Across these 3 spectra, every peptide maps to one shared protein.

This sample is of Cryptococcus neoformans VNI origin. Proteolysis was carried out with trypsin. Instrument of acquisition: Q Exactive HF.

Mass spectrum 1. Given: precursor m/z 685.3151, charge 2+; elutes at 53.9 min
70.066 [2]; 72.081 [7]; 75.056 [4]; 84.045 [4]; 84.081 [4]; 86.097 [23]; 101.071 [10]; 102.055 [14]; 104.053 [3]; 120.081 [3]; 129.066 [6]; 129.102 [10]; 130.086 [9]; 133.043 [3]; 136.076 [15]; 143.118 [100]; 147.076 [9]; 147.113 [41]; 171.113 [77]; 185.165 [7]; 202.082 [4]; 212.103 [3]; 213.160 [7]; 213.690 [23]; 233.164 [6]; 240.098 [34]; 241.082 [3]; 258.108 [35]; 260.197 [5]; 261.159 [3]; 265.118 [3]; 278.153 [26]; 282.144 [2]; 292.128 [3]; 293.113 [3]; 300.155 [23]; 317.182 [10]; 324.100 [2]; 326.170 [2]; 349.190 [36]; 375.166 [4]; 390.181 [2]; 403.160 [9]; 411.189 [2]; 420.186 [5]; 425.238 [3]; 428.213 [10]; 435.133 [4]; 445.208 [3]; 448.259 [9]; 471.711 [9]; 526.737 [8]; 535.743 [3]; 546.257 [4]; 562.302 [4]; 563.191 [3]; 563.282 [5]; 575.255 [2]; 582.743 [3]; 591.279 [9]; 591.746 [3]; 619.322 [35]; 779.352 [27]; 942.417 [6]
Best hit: GIEQYC(cam)GNVAMK
Probability: 99%
Other candidates: none found
Ion assignments: 72.081 is Imm-V, 84.045 is Imm-E-H2O, 84.081 is Imm-K-NH3, 86.097 is Imm-L/I, 101.071 is Imm-Q, 102.055 is Imm-E, 104.053 is Imm-M, 129.102 is y1-H2O, 130.086 is y1-NH3, 133.043 is Imm-C(cam), 136.076 is Imm-Y, 143.118 is a2, 147.113 is y1, 171.113 is b2, 240.098 is EQ-H2O internal, 258.108 is EQ internal, 278.153 is y2, 282.144 is b3-H2O, 292.128 is QY internal, 300.155 is b3, 324.100 is YC(cam) internal, 349.190 is y3, 390.181 is y7++, 411.189 is b4-NH3, 428.213 is b4, 448.259 is y4, 471.711 is y8++, 535.743 is y9++, 562.302 is y5, 563.282 is a5, 591.279 is b5, 591.746 is y10-NH3++, 619.322 is y6, 779.352 is y7, 942.417 is y8

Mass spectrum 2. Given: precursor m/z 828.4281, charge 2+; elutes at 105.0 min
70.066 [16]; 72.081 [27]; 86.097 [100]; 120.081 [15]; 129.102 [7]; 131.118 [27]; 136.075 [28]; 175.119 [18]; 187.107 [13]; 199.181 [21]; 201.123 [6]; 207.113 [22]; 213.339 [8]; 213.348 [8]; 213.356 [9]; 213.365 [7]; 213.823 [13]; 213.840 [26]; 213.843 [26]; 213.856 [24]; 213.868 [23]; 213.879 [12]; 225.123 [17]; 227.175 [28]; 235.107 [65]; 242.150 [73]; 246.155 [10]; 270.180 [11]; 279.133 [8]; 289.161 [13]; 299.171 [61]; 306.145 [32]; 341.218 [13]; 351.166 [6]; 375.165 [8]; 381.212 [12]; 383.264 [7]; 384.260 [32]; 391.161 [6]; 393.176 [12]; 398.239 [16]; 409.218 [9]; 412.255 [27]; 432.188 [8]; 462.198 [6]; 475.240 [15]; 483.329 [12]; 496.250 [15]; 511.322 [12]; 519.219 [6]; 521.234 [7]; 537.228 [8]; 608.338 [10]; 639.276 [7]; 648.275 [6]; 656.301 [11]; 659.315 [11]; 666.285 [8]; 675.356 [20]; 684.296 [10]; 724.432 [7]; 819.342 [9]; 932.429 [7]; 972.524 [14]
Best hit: LQGLVNVLC(cam)YSYAR
Probability: 90%
Other candidates: none found
Ion assignments: 72.081 is Imm-V, 86.097 is Imm-L/I, 136.075 is Imm-Y, 175.119 is y1, 225.123 is b2-NH3, 242.150 is b2, 246.155 is y2, 270.180 is GLV internal, 299.171 is b3, 384.260 is a4, 398.239 is QGLV internal, 409.218 is y3, 412.255 is b4, 483.329 is a5, 496.250 is y4, 511.322 is b5, 608.338 is b6-NH3, 659.315 is y5, 724.432 is b7, 819.342 is y6, 932.429 is y7

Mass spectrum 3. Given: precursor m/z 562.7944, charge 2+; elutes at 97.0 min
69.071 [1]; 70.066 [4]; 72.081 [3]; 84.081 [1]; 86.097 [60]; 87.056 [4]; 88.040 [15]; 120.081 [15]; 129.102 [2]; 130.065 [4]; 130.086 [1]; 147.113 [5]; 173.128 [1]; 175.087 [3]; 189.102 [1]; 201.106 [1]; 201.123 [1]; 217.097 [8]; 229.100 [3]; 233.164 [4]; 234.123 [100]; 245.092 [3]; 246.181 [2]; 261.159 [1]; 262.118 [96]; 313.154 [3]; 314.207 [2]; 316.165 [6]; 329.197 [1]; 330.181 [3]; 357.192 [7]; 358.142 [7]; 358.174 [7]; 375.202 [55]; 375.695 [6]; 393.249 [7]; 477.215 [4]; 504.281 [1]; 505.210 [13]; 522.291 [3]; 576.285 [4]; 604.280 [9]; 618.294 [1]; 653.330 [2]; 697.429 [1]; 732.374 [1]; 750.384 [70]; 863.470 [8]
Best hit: NFIPMEFVK
Probability: 99%
Other candidates: none found
Ion assignments: 70.066 is Imm-P, 72.081 is Imm-V, 84.081 is Imm-K-NH3, 86.097 is Imm-L/I, 87.056 is a1, 120.081 is Imm-F, 129.102 is y1-H2O, 130.086 is y1-NH3, 147.113 is y1, 201.106 is PM-CO internal, 229.100 is PM internal, 233.164 is FI-CO internal, 234.123 is a2, 245.092 is b2-NH3, 246.181 is y2, 261.159 is FI internal, 262.118 is b2, 357.192 is b3-H2O, 358.142 is PME internal, 358.174 is b3-NH3, 375.202 is b3, 375.695 is y6++, 393.249 is y3, 504.281 is y4-H2O, 505.210 is PMEF internal, 522.291 is y4, 604.280 is PMEFV internal, 653.330 is y5, 732.374 is y6-H2O, 750.384 is y6, 863.470 is y7

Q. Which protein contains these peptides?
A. Argonaute (CNAG_04609, J9VW13).

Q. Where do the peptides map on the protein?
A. NFIPMEFVK (394-402), GIEQYCGNVAMK (625-636), LQGLVNVLCYSYAR (843-856).

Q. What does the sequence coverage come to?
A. The coverage comes to 35 of 927 residues, or 4%.